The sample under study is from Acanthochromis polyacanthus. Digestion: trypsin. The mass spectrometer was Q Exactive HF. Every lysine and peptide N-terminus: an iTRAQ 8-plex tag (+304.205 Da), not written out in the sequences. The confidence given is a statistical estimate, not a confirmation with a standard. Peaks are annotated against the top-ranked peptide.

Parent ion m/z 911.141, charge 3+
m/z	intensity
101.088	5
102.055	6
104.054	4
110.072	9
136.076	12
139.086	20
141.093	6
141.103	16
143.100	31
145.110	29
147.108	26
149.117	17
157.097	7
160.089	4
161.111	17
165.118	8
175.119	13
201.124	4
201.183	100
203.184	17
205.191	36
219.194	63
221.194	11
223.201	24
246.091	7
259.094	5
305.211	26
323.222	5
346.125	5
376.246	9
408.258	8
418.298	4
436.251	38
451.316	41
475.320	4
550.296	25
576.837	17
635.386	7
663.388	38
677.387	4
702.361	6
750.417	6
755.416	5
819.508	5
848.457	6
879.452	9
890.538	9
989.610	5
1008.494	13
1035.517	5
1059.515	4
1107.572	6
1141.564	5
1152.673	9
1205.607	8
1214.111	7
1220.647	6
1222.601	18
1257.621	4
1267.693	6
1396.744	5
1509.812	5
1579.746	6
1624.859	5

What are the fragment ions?
451.316  y1 +K
819.508  y4 +RPD
890.538  y5 +A
989.610  y6 +V
1152.673  y7 +Y
576.837  y7²⁺
1267.693  y8 +D
1396.744  y9 +E
1509.812  y10 +L
755.416  y10²⁺
1624.859  y11 +D
436.251  b1 +M
550.296  b2 +N
663.388  b3 +L
750.417  b4 +S
879.452  b5 +E
1008.494  b6 +E
1107.572  b7 +V
1222.601  b8 +D
1579.746  b11 +LED
408.258  a1
635.386  a3
346.125  internal SEE
102.055  imm. E
104.054  imm. M
136.076  imm. Y
305.211  whole tag

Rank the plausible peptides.
- MNLSEEVDLEDYVARPDK - 0.99

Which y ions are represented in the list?
y1, y4, y5, y6, y7, y8, y9, y10 and y11.